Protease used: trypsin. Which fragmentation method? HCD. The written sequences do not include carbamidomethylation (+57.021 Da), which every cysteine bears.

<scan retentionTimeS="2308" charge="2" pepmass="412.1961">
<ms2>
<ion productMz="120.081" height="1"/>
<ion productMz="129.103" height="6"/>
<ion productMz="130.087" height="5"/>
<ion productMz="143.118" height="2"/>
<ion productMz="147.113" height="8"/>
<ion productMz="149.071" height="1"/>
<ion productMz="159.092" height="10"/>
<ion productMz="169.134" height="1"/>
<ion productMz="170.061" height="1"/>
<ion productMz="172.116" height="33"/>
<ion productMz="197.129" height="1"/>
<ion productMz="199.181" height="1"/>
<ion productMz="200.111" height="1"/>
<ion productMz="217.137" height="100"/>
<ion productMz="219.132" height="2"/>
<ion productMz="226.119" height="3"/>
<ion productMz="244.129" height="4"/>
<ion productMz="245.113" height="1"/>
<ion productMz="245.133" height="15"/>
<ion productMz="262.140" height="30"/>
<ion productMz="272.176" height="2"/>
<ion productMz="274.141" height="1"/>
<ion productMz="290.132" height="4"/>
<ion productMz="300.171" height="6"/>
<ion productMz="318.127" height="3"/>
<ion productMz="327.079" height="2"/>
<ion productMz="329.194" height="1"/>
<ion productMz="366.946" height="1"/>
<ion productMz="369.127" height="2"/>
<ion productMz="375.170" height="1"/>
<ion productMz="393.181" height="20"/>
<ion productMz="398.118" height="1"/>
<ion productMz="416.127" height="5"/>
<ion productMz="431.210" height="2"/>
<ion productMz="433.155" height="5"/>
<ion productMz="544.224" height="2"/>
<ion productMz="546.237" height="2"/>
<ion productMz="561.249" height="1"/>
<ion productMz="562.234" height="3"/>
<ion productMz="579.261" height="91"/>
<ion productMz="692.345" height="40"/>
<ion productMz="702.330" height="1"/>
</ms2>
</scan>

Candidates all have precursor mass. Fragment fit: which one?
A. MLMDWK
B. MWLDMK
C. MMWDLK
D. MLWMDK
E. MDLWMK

D; MLWMDK.

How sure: 0.99
Fragment assignments: y1-H2O at 129.10, y1-NH3 at 130.09, y1 at 147.11, imm. W at 159.09, a2 at 217.14, y2-H2O at 244.13, y2-NH3 at 245.11, b2 at 245.13, y2 at 262.14, internal LW-CO at 272.18, y4(2+) at 290.13, internal LW at 300.17, internal WM at 318.13, y3-H2O at 375.17, y3 at 393.18, b3 at 431.21, internal WMD at 433.16, internal LWMD at 546.24, y4-H2O at 561.25, y4-NH3 at 562.23, y4 at 579.26, y5 at 692.35